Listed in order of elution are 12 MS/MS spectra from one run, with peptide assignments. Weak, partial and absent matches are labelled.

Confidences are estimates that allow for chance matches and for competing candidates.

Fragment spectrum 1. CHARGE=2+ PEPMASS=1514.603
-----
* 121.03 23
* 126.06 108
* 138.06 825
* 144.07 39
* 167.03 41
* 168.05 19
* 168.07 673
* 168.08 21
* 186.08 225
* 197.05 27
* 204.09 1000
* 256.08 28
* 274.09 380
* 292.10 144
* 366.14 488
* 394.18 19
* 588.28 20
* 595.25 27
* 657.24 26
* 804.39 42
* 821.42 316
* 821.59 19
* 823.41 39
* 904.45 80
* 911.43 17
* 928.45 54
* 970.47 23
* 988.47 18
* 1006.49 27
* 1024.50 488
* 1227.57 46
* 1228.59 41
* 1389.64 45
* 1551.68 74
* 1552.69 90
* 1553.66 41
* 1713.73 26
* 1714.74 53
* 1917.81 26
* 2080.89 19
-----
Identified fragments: y3 +C(+57.02)SK = 394.18 | y5 +SN = 595.25 | b5 = 588.28 | HexNAc fragment oxonium = 138.06 | HexNAc fragment oxonium = 144.07 | HexNAc-2H2O oxonium = 168.07 | HexNAc-H2O oxonium = 186.08 | HexNAc oxonium = 204.09 | NeuAc-H2O oxonium = 274.09 | NeuAc oxonium = 292.10 | HexHexNAc oxonium = 366.14 | HexHexNAcNeuAc oxonium = 657.24 | Y0 = 821.42 | Y1 = 1024.50 | Y2 = 1227.57 | Y3 = 1389.64 | Y4 = 1551.68 | Y5 = 1713.73 | Y4 iso1 = 1552.69
Best match: LISN(+2204.77)C(+57.02)SK via the M+2 peak
Assignment confidence: 90%
Theoretical neutral mass: 3025.1837 Da
Order not shown by the fragments: S3-N4, S6-K7

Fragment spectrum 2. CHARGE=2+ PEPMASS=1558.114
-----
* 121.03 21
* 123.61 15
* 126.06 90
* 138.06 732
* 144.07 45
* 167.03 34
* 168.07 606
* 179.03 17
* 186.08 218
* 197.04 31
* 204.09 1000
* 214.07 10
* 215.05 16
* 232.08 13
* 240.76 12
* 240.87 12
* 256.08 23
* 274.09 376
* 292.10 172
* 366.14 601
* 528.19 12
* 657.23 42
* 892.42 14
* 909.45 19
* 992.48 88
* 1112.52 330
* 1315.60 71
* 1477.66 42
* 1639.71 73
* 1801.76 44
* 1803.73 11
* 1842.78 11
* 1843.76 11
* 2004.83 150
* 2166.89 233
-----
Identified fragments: no ion series assigned
Best match: no peptide assigned

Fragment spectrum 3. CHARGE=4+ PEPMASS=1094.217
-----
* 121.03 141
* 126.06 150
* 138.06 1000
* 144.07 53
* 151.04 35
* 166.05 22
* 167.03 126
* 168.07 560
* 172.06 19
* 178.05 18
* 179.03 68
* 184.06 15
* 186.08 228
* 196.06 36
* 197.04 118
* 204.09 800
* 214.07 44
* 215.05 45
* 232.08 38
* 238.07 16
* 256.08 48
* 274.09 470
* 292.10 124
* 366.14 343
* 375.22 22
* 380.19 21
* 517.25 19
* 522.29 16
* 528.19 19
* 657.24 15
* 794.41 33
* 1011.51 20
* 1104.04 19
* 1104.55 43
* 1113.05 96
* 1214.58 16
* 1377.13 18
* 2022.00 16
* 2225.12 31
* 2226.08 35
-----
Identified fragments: y3 +LDK = 375.22 | y4 +F = 522.29 | y7 +SNA = 794.41 | b3 +ELH = 380.19 | b4 +H = 517.25 | HexNAc fragment oxonium = 138.06 | HexNAc fragment oxonium = 144.07 | HexNAc-2H2O oxonium = 168.07 | HexNAc-H2O oxonium = 186.08 | HexNAc oxonium = 204.09 | NeuAc-H2O oxonium = 274.09 | NeuAc oxonium = 292.10 | HexHexNAc oxonium = 366.14 | Hex2HexNAc oxonium = 528.19 | HexHexNAcNeuAc oxonium = 657.24 | Y0++ = 1011.51 | Y1++ = 1113.05 | Y2++ = 1214.58 | Y0 = 2022.00
Best match: ELHHLQEQNVSNAFLDK, glycosylated (about 2352 Da of glycan, composition uncertain)
Assignment confidence: 90%

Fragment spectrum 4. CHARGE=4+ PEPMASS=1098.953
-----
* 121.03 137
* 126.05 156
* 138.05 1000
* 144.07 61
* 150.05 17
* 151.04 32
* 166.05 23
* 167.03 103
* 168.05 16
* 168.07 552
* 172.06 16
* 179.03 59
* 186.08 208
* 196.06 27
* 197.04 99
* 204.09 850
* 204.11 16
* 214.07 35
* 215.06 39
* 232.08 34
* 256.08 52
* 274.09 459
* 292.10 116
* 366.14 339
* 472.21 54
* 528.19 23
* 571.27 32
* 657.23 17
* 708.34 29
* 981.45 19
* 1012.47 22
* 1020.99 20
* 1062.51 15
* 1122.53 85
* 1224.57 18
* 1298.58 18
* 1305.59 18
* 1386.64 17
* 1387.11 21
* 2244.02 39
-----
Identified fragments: y3 +HC(+57.02)R = 472.21 | y4 +V = 571.27 | y5 +H = 708.34 | y7 +C(+57.02)L = 981.45 | y10 +STE = 1298.58 | HexNAc fragment oxonium = 138.05 | HexNAc fragment oxonium = 144.07 | HexNAc-2H2O oxonium = 168.07 | HexNAc-H2O oxonium = 186.08 | HexNAc oxonium = 204.09 | NeuAc-H2O oxonium = 274.09 | NeuAc oxonium = 292.10 | HexHexNAc oxonium = 366.14 | Hex2HexNAc oxonium = 528.19 | HexHexNAcNeuAc oxonium = 657.23 | Y0++ = 1020.99 | Y1++ = 1122.53 | Y1 = 2244.02
Best match: LSDLSINSTEC(+57.02)LHVHC(+57.02)R, glycosylated (about 2352 Da of glycan, composition uncertain)
Assignment confidence: 90%

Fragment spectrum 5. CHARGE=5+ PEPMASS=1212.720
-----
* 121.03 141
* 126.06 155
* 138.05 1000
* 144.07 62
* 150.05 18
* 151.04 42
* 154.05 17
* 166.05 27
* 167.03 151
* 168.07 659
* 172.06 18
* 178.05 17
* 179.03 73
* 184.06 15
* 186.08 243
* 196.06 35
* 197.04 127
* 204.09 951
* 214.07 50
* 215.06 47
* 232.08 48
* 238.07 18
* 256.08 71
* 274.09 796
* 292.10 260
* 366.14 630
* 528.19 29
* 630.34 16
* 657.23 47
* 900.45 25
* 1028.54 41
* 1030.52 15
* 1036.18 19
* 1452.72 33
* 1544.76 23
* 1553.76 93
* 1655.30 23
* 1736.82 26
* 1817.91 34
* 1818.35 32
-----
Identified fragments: no ion series assigned
Best match: unassigned

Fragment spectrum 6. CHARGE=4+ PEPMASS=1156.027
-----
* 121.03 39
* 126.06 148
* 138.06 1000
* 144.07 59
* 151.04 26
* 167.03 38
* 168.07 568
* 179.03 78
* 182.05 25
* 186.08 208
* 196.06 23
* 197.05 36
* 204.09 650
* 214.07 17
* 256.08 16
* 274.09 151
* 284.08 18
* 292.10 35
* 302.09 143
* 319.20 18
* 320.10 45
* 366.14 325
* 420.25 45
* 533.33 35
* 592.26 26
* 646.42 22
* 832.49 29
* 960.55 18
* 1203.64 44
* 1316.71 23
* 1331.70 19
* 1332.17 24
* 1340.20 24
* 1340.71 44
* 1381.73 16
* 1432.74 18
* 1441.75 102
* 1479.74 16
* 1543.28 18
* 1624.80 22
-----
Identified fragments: y3 +TAK = 319.20 | y4 +T = 420.25 | y5 +L = 533.33 | y6 +L = 646.42 | y7 +W = 832.49 | y8 +Q = 960.55 | y10 +NE = 1203.64 | y11 +I = 1316.71 | b5 = 592.26 | HexNAc fragment oxonium = 138.06 | HexNAc fragment oxonium = 144.07 | HexNAc-2H2O oxonium = 168.07 | HexNAc-H2O oxonium = 186.08 | HexNAc oxonium = 204.09 | HexHexNAc oxonium = 366.14 | Y0++ = 1340.20 | Y1++ = 1441.75 | Y2++ = 1543.28 | Y0++ iso1 = 1340.71
Best match: MVSHHNLTTGATLINEQWLLTTAK plus an N-glycan near 1940 Da; its composition is open, taking the precursor as the M+2 isotope peak
Assignment confidence: 90%

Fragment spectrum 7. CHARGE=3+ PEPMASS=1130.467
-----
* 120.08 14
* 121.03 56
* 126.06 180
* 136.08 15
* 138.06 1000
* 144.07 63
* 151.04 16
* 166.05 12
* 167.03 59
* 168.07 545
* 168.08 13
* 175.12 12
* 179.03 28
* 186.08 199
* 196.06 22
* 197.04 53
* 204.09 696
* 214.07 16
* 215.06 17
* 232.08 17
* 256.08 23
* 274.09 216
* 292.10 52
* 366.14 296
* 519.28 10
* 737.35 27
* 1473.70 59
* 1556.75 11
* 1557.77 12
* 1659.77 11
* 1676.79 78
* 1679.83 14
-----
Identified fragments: no ion series assigned
Best match: unassigned

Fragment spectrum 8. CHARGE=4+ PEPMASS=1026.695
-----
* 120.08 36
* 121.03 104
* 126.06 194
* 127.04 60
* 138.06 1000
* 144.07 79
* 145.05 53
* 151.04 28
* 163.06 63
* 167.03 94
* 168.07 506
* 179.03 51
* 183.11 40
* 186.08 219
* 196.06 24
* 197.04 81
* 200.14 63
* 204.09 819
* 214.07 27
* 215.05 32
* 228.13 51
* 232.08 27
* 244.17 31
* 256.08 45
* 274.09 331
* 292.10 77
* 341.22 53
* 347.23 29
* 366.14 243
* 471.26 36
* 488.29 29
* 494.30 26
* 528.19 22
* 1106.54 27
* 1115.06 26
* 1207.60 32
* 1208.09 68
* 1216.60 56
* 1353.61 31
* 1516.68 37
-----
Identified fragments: y3 +TVK = 347.23 | y4 +F = 494.30 | b2 +QV = 228.13 | b3 +L = 341.22 | b4 +F = 488.29 | b4-NH3 = 471.26 | a2 = 200.14 | HexNAc fragment oxonium = 138.06 | HexNAc fragment oxonium = 144.07 | HexNAc-2H2O oxonium = 168.07 | HexNAc-H2O oxonium = 186.08 | HexNAc oxonium = 204.09 | NeuAc-H2O oxonium = 274.09 | NeuAc oxonium = 292.10 | HexHexNAc oxonium = 366.14 | Hex2HexNAc oxonium = 528.19 | Y0++ = 1115.06 | Y1++ = 1216.60 | F immonium = 120.08
Best match: QVLFLDTVYGN(+1872.65)C(+57.02)STHFTVK via the M+2 peak
Assignment confidence: 90%
Theoretical neutral mass: 4100.7441 Da
Organism: Homo sapiens
Order not shown by the fragments: Q1-V2, L5-H15, T17-K19

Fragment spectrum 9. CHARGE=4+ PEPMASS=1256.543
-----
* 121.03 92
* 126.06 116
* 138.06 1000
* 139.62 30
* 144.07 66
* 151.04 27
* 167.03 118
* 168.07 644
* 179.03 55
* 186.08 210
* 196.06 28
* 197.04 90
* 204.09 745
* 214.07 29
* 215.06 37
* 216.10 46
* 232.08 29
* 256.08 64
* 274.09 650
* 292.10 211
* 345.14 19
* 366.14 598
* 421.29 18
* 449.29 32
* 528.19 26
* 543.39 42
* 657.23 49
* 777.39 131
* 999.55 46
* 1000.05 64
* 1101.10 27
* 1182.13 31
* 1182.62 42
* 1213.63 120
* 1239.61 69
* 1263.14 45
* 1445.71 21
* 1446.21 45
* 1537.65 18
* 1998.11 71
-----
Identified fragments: no ion series assigned
Best match: not identified

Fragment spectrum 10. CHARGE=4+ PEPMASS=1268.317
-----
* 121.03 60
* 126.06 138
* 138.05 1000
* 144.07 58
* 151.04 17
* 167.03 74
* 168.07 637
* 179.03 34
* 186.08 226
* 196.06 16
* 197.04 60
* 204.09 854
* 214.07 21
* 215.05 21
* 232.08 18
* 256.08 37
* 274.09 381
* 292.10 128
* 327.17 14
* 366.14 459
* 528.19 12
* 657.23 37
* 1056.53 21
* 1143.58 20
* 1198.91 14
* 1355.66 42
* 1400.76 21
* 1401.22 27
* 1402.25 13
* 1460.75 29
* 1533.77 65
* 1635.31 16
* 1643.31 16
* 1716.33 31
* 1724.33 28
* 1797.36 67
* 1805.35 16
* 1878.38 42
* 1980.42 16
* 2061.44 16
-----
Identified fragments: no ion series assigned
Best match: unknown

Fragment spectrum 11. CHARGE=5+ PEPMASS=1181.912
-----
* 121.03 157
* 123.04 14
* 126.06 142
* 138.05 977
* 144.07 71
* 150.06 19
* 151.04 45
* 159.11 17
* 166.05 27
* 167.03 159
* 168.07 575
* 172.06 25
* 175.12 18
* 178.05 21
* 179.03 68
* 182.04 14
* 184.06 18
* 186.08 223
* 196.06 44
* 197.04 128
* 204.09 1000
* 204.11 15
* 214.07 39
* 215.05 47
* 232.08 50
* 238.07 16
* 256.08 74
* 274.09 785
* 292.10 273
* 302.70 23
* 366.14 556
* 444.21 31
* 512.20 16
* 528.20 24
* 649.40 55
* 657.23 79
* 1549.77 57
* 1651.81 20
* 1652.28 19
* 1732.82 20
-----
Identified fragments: no ion series assigned
Best match: no confident match

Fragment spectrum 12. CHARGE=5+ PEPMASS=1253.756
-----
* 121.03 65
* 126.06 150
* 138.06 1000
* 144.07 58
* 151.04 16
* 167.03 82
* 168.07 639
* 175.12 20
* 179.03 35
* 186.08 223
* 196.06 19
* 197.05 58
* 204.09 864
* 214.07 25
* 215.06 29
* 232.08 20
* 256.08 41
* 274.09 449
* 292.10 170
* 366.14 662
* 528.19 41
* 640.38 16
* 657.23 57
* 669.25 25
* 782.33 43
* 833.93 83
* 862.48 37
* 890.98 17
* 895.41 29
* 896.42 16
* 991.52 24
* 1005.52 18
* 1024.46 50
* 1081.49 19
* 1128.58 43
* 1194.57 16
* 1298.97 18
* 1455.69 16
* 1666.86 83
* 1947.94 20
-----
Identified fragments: no ion series assigned
Best match: none found

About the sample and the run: Biological source: Homo sapiens. Protein cleavage by trypsin. Mass spectrometer: Q Exactive HF. Fragmentation method: HCD.